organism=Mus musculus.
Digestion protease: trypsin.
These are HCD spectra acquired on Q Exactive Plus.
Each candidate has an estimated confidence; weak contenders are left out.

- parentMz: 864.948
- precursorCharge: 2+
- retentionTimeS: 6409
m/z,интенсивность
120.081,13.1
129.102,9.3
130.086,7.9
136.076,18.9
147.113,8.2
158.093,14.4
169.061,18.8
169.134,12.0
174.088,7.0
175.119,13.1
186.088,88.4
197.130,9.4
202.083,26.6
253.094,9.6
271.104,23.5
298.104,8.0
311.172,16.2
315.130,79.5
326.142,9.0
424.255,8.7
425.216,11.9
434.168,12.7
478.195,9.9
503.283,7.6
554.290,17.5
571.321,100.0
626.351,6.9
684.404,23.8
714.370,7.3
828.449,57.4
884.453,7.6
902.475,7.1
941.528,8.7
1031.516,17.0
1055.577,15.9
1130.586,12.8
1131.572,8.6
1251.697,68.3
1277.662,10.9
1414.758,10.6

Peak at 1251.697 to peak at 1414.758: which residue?
The interval measures 163.061 and matches tyrosine (Y), residue mass 163.063.

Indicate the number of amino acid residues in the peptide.
Length: 15 residues.

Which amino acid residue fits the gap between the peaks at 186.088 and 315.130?
Delta = 129.042; match: glutamate (E) (residue mass 129.043).

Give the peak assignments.
129.102,y1-H2O
130.086,y1-NH3
136.076,immonium Y
147.113,y1
158.093,a2
169.061,b2-NH3
169.134,int. PV-CO
186.088,b2
197.130,int. PV
298.104,b3-NH3
311.172,int. PVN
315.130,b3
424.255,int. PVNL
478.195,b4
503.283,y4
626.351,y11 2+
714.370,y6-NH3
828.449,y7
941.528,y8
1055.577,y9
1251.697,y11
1414.758,y12

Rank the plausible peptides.
NAEYPVNLPVEDIQK
Match confidence: 99%

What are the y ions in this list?
y1, y4, y7, y8, y9, y11 and y12.

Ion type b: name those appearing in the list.
b2, b3 and b4.

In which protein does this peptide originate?
MORC family CW-type zinc finger protein 3 (Morc3, F7BJB9), residues 390 to 404.